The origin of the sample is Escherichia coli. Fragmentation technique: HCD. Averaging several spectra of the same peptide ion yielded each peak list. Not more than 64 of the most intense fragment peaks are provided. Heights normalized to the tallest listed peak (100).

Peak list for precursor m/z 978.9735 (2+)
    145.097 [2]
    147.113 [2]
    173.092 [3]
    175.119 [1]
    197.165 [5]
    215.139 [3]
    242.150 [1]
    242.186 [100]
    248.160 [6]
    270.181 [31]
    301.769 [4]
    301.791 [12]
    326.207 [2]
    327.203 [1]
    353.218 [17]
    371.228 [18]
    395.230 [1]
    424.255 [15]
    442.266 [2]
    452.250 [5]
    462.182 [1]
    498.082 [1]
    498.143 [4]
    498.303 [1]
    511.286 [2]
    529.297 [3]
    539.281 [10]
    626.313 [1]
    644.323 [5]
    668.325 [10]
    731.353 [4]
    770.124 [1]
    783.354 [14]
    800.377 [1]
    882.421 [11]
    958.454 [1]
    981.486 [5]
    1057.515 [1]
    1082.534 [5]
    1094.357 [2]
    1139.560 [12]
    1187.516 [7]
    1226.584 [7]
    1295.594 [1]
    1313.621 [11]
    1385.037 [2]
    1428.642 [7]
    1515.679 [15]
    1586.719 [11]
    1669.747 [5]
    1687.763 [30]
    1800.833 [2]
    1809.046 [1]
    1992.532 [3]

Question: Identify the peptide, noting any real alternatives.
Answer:
1) (cam)-VITASDSSGTVVDESGFTK (0.99)

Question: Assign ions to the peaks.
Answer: {"y1": 147.113, "y2": 248.160, "y3": 395.230, "y4": 452.250, "y5": 539.281, "y6": 668.325, "y7": 783.354, "y8": 882.421, "y9": 981.486, "y10": 1082.534, "y11": 1139.560, "y12": 1226.584, "y13": 1313.621, "y14": 1428.642, "y15": 1515.679, "y16": 1586.719, "y17": 1687.763, "y18": 1800.833, "b2": 270.181, "b3": 371.228, "b4": 442.266, "b5": 529.297, "b6": 644.323, "b7": 731.353, "y17-H2O": 1669.747, "b3-H2O": 353.218, "b4-H2O": 424.255, "b5-H2O": 511.286, "b6-H2O": 626.313, "b8-H2O": 800.377, "b10-H2O": 958.454, "b11-H2O": 1057.515, "a2": 242.186, "internal TA-CO": 145.097, "internal TA": 173.092, "internal IT": 215.139}

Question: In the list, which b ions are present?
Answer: b2, b3, b4, b5, b6 and b7.

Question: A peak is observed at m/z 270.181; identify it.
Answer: The m/z 270.181 peak is b2, meaning the first 2 residues (VI), charge 1+.

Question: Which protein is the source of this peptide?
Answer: NADP-specific glutamate dehydrogenase (gdhA, P00370), residues 258 to 276.

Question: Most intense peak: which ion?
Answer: The identity of the m/z 242.186 peak is a2: the first 2 residues (VI), charge 1+, minus CO.